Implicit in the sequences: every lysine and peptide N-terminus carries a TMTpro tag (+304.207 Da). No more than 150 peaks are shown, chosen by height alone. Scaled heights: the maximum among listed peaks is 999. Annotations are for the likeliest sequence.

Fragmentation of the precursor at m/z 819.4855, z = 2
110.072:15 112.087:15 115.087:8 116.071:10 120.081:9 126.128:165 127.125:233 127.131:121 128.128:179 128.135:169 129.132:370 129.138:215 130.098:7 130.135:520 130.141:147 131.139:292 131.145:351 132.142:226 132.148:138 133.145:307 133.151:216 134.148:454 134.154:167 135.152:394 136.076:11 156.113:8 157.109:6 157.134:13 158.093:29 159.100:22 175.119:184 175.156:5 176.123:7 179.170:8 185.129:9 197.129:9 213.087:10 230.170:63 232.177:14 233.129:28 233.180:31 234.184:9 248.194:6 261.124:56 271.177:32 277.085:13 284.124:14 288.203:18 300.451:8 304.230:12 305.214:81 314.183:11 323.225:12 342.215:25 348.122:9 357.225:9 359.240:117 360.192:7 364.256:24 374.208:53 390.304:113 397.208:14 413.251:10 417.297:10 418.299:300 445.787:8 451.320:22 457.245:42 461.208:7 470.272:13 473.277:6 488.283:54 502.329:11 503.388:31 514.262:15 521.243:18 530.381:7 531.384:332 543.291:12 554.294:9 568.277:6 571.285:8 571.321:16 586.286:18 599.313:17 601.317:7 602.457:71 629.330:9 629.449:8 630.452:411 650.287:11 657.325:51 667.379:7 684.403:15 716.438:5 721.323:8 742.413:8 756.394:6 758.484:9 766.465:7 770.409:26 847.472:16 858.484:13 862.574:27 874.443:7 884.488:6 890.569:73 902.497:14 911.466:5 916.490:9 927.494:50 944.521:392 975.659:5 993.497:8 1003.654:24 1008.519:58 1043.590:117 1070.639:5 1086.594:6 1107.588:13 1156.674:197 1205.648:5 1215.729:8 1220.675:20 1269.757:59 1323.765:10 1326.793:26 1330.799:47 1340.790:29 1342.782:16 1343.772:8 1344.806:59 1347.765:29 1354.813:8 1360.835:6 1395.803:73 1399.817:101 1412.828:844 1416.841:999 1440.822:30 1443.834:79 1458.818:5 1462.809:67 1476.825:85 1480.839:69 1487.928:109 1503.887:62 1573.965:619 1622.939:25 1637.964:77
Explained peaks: 175.119 y1 +R, 288.203 y2 +I, 359.240 y3 +A, 488.283 y4 +E, 911.466 y7 +YLM(+15.99), 1008.519 y8 +P, 1107.588 y9 +V, 554.294 y9²⁺, 1220.675 y10 +L, 418.299 b1 +L, 531.384 b2 +L, 630.452 b3 +V, 890.569 b5 +PY, 1003.654 b6 +L, 157.109 y1-H2O, 158.093 y1-NH3, 271.177 y2-NH3, 342.215 y3-NH3, 470.272 y4-H2O, 571.321 y5-CH4SO, 684.403 y6-CH4SO, 847.472 y7-CH4SO, 944.521 y8-CH4SO, 1043.590 y9-CH4SO, 1156.674 y10-CH4SO, 1215.729 b8-CH4SO, 390.304 a1, 503.388 a2, 602.457 a3, 862.574 a5, 975.659 a6, 1637.964 parent, 348.122 int M(+15.99)EA, 360.192 int VPY, 374.208 int PYL, 461.208 int LM(+15.99)EA, 473.277 int LVPY, 521.243 int PYLM(+15.99), 650.287 int PYLM(+15.99)E, 721.323 int PYLM(+15.99)EA, 112.087 R-NH3 immonium, 136.076 Y immonium, 305.214 whole tag, 126.128 reporter, 127.125 reporter, 127.131 reporter, 128.128 reporter, 128.135 reporter, 129.132 reporter, 129.138 reporter, 130.135 reporter, 130.141 reporter, 131.139 reporter, 131.145 reporter, 132.142 reporter, 132.148 reporter, 133.145 reporter, 133.151 reporter, 134.148 reporter, 134.154 reporter, 135.152 reporter, 176.123 y1 isotope
Sequence: LLVPYLM(+15.99)EAIR
Est. probability: 99%
Mods: oxidation on M7; Formula: C70[13C]7H129N15[15N]2O19S; Explained intensity: 64%; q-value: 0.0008; Source protein: Hydroxyacyl-coenzyme A dehydrogenase, mitochondrial (HADH, Q16836); Position in protein: 222-232; Organism: Homo sapiens; Measured neutral mass: 1636.956 Da

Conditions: The sample derives from Homo sapiens. Protein digestion was performed with trypsin. Mass spectrometer used: Q Exactive HF-X. The peak lists were processed by MaxQuant, which moves fragments of known charge to their 1+ m/z.